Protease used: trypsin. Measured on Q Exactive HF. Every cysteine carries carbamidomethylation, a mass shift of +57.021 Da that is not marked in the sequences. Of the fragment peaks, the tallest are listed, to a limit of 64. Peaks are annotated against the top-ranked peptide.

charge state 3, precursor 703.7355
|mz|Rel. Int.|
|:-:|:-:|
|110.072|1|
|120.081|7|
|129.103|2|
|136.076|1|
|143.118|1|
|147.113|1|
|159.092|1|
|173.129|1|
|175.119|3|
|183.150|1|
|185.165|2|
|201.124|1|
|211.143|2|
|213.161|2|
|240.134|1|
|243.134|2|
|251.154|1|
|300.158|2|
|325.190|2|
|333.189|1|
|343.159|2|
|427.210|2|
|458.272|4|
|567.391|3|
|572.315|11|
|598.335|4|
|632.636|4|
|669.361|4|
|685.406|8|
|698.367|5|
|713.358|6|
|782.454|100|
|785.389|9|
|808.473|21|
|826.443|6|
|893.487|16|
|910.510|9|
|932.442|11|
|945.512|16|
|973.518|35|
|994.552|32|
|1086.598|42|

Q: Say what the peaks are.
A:
  175.12 y1
  458.27 y4
  572.32 y5
  685.41 y6
  782.45 y7
  910.51 y8
  598.34 b5
  826.44 b7
  973.52 b8
  1086.60 b9
  893.49 y8-NH3
  173.13 LS-CO internal
  183.15 PL-CO internal
  201.12 LS internal
  211.14 PL internal
  325.19 PLN internal
  110.07 immonium H
  120.08 immonium F

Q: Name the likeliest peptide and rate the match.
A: LFLSHLDFLLQPLNPVSR
Certainty: very high

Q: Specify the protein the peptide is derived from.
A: Sec7 domain-containing protein (BN1205_023560, B6KJR6, Toxoplasma gondii), residues 2823 to 2840.

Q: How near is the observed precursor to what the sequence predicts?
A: Compared with the calculated m/z (703.7334), the error amounts to +3.0 ppm.